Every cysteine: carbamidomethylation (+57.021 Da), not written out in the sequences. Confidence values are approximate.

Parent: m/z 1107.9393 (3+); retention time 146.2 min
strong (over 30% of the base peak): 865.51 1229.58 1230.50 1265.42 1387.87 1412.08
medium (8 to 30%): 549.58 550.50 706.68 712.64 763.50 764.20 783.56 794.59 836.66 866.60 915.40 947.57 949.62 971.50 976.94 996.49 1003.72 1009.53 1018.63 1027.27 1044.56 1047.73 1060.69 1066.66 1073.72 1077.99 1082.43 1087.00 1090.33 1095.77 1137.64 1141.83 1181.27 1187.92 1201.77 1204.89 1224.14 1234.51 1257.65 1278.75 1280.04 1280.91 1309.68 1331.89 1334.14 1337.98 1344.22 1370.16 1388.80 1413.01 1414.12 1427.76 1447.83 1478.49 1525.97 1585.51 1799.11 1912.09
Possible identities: {"MIALDLHAPQIQGFFDIPIDHLMGVPILAK(+8)": 0.90}
Share of listed intensity explained: 36%
Bonds covered: 10 of 29
Source protein: Ribose-phosphate pyrophosphokinase (prs, P65236)
Peak identities: y5 at 549.58, y8 at 836.66, y9 at 949.62, y10 at 1087.00, y11 at 1201.77, y13 at 1412.08, y13++ at 706.68, y18++ at 996.49, y22++ at 1229.58, b7 at 794.59, b8 at 865.51, b12 at 1331.89, b24++ at 1337.98, b10-NH3 at 1073.72, y5 13C at 550.50, b8 13C at 866.60, y13 13C at 1413.01

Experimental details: The specimen is from Staphylococcus aureus subsp. aureus str. Newman. Protein digestion was performed with trypsin. Fragmentation used: CID. Fragment m/z values are accurate only to about 0.5.